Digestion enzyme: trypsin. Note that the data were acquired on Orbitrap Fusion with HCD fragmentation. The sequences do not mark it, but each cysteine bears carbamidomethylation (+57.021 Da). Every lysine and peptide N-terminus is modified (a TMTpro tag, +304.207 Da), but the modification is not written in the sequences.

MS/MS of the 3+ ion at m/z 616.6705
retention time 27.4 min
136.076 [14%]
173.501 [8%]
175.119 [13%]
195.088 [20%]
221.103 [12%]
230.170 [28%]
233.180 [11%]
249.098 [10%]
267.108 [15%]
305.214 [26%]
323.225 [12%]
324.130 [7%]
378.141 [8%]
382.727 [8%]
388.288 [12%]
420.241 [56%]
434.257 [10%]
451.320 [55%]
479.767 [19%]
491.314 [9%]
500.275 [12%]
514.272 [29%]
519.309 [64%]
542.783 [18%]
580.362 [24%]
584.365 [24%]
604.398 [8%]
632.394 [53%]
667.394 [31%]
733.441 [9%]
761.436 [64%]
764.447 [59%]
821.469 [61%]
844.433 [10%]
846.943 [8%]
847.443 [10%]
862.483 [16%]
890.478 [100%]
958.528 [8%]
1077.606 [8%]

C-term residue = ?
Lysine [K].

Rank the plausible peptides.
1) DVIEEHGPSEK - 99%

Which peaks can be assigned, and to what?
451.320 is y_1 | 580.362 is y_2 | 667.394 is y_3 | 764.447 is y_4 | 382.727 is y_4^2+ | 821.469 is y_5 | 958.528 is y_6 | 479.767 is y_6^2+ | 420.241 is b_1 | 519.309 is b_2 | 632.394 is b_3 | 761.436 is b_4 | 890.478 is b_5 | 514.272 is b_6^2+ | 542.783 is b_7^2+ | 491.314 is a_2 | 604.398 is a_3 | 733.441 is a_4 | 862.483 is a_5 | 195.088 is int HG | 249.098 is int EH-18 | 267.108 is int EH | 324.130 is int EHG | 305.214 is whole tag